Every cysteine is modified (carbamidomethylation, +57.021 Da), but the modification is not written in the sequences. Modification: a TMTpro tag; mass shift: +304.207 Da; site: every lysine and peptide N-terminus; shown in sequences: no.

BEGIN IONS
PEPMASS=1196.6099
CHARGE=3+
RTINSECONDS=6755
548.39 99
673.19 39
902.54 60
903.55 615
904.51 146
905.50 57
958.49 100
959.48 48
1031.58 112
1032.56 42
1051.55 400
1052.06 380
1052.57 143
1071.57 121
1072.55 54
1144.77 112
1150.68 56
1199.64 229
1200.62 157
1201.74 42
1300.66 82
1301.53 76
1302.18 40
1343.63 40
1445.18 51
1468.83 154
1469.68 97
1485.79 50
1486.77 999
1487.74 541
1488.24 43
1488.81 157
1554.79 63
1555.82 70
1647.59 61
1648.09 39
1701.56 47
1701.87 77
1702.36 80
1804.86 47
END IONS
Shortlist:
  CFNEATCISVPPVDGYVMVLQPEEPK (90%)
Modified residues: only the fixed ones
Molecular formula: C147[13C]14H253N33[15N]4O48S3
Monoisotopic mass: 3586.8007 Da
Intensity explained: 59%
Cleavages seen: 5 of 25
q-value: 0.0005
Measured neutral mass: 3586.808 Da
Order not fixed by the main ion series: C1-I8, S9-V10, P11-L20, P22-E24, P25-K26
Fragment ions:
1486.77: b10
903.55: y5
1487.74: b10 M+1
1051.55: y16 2+
1468.83: b10-H2O
904.51: y5 M+1
1144.77: y7 or y18 2+
1031.58: y6
548.39: y2
1300.66: b8
1301.53: b8 M+1
1555.82: a11
1032.56: y6 M+1

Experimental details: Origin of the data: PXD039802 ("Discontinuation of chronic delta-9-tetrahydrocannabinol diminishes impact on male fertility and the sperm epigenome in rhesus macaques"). The sample analysed here came from Macaca mulatta. The sample: run type: fraction series; material: seminal fluid; mixed conditions: pre-THC, moderate THC, heavy THC and post-discontinuation samples plus pooled reference. Protein cleavage by trypsin. MS instrument: Orbitrap Fusion. The fragment scans are low resolution (about ±0.5 m/z).